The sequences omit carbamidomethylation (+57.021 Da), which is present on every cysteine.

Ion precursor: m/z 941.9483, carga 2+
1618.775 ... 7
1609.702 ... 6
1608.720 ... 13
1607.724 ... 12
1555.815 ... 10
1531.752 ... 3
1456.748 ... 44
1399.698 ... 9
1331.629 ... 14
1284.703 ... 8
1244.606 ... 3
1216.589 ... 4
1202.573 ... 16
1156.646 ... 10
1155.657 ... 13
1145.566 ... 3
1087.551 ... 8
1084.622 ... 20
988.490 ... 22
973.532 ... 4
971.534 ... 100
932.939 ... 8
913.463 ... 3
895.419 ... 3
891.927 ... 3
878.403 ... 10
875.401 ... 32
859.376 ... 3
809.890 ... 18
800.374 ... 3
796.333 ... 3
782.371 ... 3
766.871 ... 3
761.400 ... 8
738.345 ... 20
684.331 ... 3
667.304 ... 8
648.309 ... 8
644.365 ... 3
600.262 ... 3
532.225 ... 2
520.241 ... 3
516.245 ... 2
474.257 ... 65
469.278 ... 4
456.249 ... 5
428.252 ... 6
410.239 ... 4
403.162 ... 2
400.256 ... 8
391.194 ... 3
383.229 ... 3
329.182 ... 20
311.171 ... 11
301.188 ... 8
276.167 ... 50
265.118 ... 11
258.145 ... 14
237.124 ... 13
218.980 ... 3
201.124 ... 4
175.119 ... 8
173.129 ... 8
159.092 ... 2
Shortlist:
1) TYSSLEDVIHAFEDTR (very strong)
Calculated mass: 1881.8745 Da; Share of listed intensity explained: 38%; Backbone bonds with an ion: 13 of 15
Labelled peaks:
1618.775 ... 7 y14
1609.702 ... 6 unassigned
1608.720 ... 13 b14 M+1
1607.724 ... 12 b14
1555.815 ... 10 unassigned
1531.752 ... 3 y13
1456.748 ... 44 unassigned
1399.698 ... 9 unassigned
1331.629 ... 14 y11
1284.703 ... 8 unassigned
1244.606 ... 3 unassigned
1216.589 ... 4 b11
1202.573 ... 16 y10
1156.646 ... 10 unassigned
1155.657 ... 13 unassigned
1145.566 ... 3 b10
1087.551 ... 8 y9
1084.622 ... 20 unassigned
988.490 ... 22 y8
973.532 ... 4 unassigned
971.534 ... 100 unassigned
932.939 ... 8 prec-H2O^2+
913.463 ... 3 unassigned
895.419 ... 3 b8
891.927 ... 3 unassigned
878.403 ... 10 unassigned
875.401 ... 32 y7
859.376 ... 3 unassigned
809.890 ... 18 y14^2+
800.374 ... 3 unassigned
796.333 ... 3 b7
782.371 ... 3 unassigned
766.871 ... 3 unassigned
761.400 ... 8 unassigned
738.345 ... 20 y6
684.331 ... 3 unassigned
667.304 ... 8 y5
648.309 ... 8 unassigned
644.365 ... 3 unassigned
600.262 ... 3 unassigned
532.225 ... 2 unassigned
520.241 ... 3 y4
516.245 ... 2 unassigned
474.257 ... 65 unassigned
469.278 ... 4 unassigned
456.249 ... 5 unassigned
428.252 ... 6 unassigned
410.239 ... 4 unassigned
403.162 ... 2 unassigned
400.256 ... 8 unassigned
391.194 ... 3 y3
383.229 ... 3 unassigned
329.182 ... 20 unassigned
311.171 ... 11 unassigned
301.188 ... 8 unassigned
276.167 ... 50 y2
265.118 ... 11 b2
258.145 ... 14 unassigned
237.124 ... 13 a2
218.980 ... 3 unassigned
201.124 ... 4 unassigned
175.119 ... 8 y1
173.129 ... 8 unassigned
159.092 ... 2 unassigned
Another precursor seems to contribute: SLGAVGDEALPILCEALR (2+), giving b2 201.124, b3 258.145, b4 329.182, b5 428.252, y6 761.400, b9 800.374, b10 913.463, y8 971.534, y9 1084.622, y10 1155.657, y11 1284.703, y13 1456.748, y14 1555.815

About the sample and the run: The protease used was trypsin. Instrument and fragmentation method: Q Exactive, HCD.